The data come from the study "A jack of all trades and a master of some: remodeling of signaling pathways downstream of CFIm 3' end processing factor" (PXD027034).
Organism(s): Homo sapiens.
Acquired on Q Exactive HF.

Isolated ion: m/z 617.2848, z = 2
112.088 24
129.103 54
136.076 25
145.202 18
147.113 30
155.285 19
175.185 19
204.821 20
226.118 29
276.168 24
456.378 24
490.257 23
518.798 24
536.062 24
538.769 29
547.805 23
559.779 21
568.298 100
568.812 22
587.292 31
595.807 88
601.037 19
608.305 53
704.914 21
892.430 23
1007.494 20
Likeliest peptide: unknown